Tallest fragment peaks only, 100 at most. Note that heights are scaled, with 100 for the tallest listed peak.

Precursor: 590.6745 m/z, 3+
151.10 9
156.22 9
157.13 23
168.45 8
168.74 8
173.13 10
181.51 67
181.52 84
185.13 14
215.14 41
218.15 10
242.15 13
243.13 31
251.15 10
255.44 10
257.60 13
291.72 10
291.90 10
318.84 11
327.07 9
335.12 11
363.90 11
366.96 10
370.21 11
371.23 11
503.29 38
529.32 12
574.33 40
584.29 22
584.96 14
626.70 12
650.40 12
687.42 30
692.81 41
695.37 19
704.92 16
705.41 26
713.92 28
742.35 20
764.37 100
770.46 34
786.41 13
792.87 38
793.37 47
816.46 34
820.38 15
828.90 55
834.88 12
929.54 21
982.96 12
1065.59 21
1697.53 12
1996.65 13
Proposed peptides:
  ETIQQLKIEIANLTR: very strong
Modifications: none | Molecular formula: C77H136N22O25 | Theoretical neutral mass: 1769.0047 Da | Backbone bonds with an ion: 8 of 14 | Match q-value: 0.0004 | Source protein: Cilia- and flagella-associated protein 58 central coiled coil domain-containing protein (CHLRE_13g584400v5, A8HUA7) | Species: Chlamydomonas reinhardtii | Measured neutral mass: 1769.002 Da
Annotated peaks: 574.33 = y5, 503.29 = y4, 770.46 = y13²⁺, 816.46 = y7, 687.42 = y6, 713.92 = y12²⁺, 705.41 = y12-NH3²⁺, 929.54 = y8, 1065.59 = b9-H2O, 695.37 = b6-H2O, 704.92 = y12-H2O²⁺, 529.32 = y9²⁺, 370.21 = int. IQQ, 371.23 = int. KIE

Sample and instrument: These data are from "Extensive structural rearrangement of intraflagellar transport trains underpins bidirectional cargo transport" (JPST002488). The biological material was derived from Chlamydomonas reinhardtii. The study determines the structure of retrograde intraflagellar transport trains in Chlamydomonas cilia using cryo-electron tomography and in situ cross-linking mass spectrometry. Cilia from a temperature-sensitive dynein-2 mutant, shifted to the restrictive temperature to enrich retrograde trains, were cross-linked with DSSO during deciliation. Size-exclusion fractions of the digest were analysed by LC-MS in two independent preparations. Recorded for this sample: strain: CC-4422 (dhc1b-3, mt+); genotype: dhc1b-3 temperature-sensitive dynein-2 heavy chain mutant; material: cilia; treatment: 34 °C for 10 hours, in situ DSSO cross-linking; medium: Tris-acetate-phosphate (TAP); extract: DSSO cross-linked peptides, size exclusion chromatography fraction; fraction: SEC C4. Protein digestion was performed with trypsin. Recorded on Orbitrap Eclipse.